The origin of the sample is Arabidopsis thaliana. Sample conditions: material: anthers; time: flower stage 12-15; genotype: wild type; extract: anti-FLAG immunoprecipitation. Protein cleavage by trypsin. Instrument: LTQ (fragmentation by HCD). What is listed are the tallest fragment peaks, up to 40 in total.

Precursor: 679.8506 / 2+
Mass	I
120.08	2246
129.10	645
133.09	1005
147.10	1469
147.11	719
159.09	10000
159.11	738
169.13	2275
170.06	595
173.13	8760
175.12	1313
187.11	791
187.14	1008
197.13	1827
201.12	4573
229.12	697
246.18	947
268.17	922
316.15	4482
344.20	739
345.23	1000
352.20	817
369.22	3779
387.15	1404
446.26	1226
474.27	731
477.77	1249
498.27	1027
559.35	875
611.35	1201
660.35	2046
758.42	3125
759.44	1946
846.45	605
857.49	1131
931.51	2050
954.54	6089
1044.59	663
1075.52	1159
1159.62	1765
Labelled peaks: y1 +R 175.12, y3 +PP 369.22, y4 +E 498.27, y5 +L 611.35, y6 +F 758.42, y7 +V 857.49, y8 +P 954.54, y8²⁺ 477.77, y3-NH3 352.20, b3-H2O 387.15, internal-PV-CO 169.13, internal-PV 197.13, internal-PVF 344.20, imm(F) 120.08, imm(W) 159.09
Sequence: MSWPVFLEPPR (99%)
Chemical formula: C65H95N15O15S | Mass error: +1.0 ppm | Bond coverage: 7 of 10 | Observed mass: 1357.687 Da